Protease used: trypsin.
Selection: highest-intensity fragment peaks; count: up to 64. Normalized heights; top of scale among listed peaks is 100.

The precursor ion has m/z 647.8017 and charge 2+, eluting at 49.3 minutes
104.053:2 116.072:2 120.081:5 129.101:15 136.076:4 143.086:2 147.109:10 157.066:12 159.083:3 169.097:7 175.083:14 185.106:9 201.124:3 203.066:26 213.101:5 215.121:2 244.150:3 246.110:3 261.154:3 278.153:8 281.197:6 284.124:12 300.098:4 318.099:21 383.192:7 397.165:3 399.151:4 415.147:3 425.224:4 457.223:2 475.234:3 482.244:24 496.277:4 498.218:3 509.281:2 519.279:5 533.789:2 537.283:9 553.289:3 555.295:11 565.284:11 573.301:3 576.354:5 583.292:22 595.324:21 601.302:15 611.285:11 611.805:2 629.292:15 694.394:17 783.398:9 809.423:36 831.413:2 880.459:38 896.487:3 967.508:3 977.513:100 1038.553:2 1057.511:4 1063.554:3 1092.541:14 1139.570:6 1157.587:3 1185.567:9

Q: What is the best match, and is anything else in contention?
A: SDDPADVIGFMK, probability 99%

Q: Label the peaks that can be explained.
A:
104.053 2 M immonium
116.072 2 unknown
120.081 5 F immonium
129.101 15 y1-H2O
136.076 4 unknown
143.086 2 unknown
147.109 10 unknown
157.066 12 unknown
159.083 3 unknown
169.097 7 int. PA
175.083 14 unknown
185.106 9 unknown
201.124 3 unknown
203.066 26 b2
213.101 5 unknown
215.121 2 unknown
244.150 3 unknown
246.110 3 unknown
261.154 3 unknown
278.153 8 y2
281.197 6 unknown
284.124 12 int. DPA
300.098 4 unknown
318.099 21 unknown
383.192 7 int. PADV
397.165 3 unknown
399.151 4 int. DDPA
415.147 3 b4
425.224 4 y3
457.223 2 unknown
475.234 3 unknown
482.244 24 y4
496.277 4 int. PADVI
498.218 3 unknown
509.281 2 unknown
519.279 5 unknown
533.789 2 unknown
537.283 9 unknown
553.289 3 unknown
555.295 11 unknown
565.284 11 unknown
573.301 3 unknown
576.354 5 unknown
583.292 22 unknown
595.324 21 y5
601.302 15 unknown
611.285 11 unknown
611.805 2 unknown
629.292 15 unknown
694.394 17 y6
783.398 9 unknown
809.423 36 y7
831.413 2 unknown
880.459 38 y8
896.487 3 unknown
967.508 3 unknown
977.513 100 y9
1038.553 2 unknown
1057.511 4 unknown
1063.554 3 unknown
1092.541 14 y10
1139.570 6 unknown
1157.587 3 unknown
1185.567 9 unknown

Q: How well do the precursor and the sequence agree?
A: Compared with the calculated m/z (647.8028), the error amounts to -1.7 ppm.

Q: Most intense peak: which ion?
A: Ion y9 is the peak at m/z 977.513: the last 9 residues (PADVIGFMK), charge 1+.